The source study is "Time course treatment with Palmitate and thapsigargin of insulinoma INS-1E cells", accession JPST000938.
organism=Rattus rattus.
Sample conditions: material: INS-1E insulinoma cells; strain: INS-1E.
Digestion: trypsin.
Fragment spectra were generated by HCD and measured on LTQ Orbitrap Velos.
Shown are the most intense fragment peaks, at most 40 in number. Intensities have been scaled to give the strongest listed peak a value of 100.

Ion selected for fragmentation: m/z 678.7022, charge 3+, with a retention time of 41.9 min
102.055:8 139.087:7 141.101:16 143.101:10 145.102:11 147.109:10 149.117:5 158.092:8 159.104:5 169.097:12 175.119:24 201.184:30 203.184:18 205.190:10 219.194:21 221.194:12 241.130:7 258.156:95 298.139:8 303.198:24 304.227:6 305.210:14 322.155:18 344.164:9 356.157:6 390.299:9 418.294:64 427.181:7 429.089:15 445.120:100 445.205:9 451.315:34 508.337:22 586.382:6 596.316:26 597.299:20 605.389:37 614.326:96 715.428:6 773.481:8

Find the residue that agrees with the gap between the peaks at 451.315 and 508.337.
With a residue mass of 57.021, glycine (G) matches the gap of 57.022.

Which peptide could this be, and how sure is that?
[iTRAQ8plex]-LPAEESENSPAPGK[iTRAQ8plex] - 99%

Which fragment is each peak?
418.294	b1
605.389	y3
451.315	y1
303.198	y3++
508.337	y2
305.210	cleaved tag
390.299	a1
102.055	immonium E
773.481	y5
298.139	internal PAE
427.181	internal PAEE
715.428	b4
586.382	b3